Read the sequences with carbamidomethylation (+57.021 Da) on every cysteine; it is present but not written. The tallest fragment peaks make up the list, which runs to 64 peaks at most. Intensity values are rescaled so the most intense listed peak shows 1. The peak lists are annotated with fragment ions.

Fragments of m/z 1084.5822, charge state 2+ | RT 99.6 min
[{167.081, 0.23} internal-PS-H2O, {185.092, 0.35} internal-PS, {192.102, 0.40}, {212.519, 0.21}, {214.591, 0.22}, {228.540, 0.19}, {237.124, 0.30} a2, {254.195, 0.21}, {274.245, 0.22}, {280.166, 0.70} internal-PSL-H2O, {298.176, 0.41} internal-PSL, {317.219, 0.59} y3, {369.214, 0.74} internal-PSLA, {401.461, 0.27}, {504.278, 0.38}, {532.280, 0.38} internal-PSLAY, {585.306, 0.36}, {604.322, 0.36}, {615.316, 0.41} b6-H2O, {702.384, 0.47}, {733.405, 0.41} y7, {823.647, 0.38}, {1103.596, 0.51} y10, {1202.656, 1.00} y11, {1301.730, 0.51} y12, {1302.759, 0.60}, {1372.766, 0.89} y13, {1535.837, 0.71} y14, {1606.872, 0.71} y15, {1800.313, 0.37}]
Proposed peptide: YTPSLAYAVVQELDSTILGK
Conf.: 90%
Lower-ranked matches: none in contention
Matched intensity: 66%
Bond coverage: 8 of 19

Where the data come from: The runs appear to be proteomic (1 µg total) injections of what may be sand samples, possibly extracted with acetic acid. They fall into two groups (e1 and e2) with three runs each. Digestion protease: trypsin. Fragmentation was carried out by HCD.